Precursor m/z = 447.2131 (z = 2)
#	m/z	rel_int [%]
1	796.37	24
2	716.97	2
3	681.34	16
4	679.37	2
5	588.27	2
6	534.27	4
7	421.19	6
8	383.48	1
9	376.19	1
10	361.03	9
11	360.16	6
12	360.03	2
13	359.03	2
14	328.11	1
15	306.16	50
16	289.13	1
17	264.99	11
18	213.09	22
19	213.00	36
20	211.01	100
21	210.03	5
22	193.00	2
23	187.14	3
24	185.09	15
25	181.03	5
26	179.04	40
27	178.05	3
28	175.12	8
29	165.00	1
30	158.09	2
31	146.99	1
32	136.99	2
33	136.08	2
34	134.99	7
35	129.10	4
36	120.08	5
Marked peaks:
m/z 120.08: F immonium
m/z 158.09: y1-NH3
m/z 175.12: y1
m/z 185.09: a2
m/z 213.09: b2
m/z 289.13: y2-NH3
m/z 306.16: y2
m/z 360.16: b3
m/z 376.19: int(DFI)
m/z 421.19: y3
m/z 534.27: y4
m/z 588.27: b5
m/z 681.34: y5
m/z 796.37: y6
Top candidate: PDFIDMR
Match probability: 99%
Calculated mass: 892.4113 Da; Precursor mass error: +0.4 ppm; Explained intensity: 40%; Backbone bonds with an ion: 6 of 6; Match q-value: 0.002; Protein: V-type proton ATPase catalytic subunit A (LOC100842214, I1GVU2); Position in protein: 471-477; Species: Brachypodium distachyon; Peptide ends: one end was not made by the enzyme; Residues whose order the peaks leave open: none

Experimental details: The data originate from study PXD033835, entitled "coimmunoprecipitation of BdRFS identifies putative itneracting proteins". Species: Brachypodium distachyon. Sample details: material: leaf; health: healthy; extract: co-immunoprecipitation eluate, in-gel trypsin digest. Protease used: trypsin. Analysis was carried out on Q Exactive HF. Processing: isotope clusters collapsed and converted to charge 1; other peaks left as measured.